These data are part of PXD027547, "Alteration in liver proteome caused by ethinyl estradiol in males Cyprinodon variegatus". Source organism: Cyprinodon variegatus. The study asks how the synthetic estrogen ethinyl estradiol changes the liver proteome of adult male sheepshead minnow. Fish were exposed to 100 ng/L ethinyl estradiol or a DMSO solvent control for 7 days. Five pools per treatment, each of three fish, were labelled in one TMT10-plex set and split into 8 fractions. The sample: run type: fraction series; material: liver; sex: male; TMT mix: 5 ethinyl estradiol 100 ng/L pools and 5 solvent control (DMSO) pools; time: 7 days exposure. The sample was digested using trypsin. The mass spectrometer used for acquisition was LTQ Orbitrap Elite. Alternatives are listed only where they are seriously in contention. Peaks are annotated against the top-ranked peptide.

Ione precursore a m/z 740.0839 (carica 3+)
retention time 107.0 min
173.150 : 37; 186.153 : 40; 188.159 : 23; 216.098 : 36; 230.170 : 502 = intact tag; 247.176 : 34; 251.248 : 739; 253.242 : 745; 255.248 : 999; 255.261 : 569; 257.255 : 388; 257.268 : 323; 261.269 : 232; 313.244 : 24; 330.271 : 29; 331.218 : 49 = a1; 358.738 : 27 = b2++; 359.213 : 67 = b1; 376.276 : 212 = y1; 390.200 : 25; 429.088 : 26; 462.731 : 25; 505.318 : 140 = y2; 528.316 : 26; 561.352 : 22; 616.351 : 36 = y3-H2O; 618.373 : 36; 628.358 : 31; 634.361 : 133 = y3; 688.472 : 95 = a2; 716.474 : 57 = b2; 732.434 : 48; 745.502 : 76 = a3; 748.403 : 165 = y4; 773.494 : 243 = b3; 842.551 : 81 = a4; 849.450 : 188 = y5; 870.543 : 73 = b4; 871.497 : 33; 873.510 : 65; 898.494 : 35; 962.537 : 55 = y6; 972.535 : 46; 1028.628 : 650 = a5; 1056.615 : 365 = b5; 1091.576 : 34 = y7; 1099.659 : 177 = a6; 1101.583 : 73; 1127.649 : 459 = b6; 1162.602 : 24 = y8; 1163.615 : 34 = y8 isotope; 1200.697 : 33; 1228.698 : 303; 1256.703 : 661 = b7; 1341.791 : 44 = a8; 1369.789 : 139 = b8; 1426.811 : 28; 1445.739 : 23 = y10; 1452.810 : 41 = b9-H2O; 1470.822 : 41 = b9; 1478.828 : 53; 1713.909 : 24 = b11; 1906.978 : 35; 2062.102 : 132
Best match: [TMT6plex]-EK[TMT6plex]GPWAELTNEEK[TMT6plex]
Confidence: 99%
Other contenders: n/a
Elemental formula: C91[13C]12H163N20[15N]3O30; Theoretical neutral mass: 2217.2250 Da; Precursor mass error: +2.2 ppm; Cleavages seen: 12 of 12; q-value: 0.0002; From protein: Cytochrome c oxidase subunit 4 (A0A3Q2GGP2); Order not fixed by the main ion series: none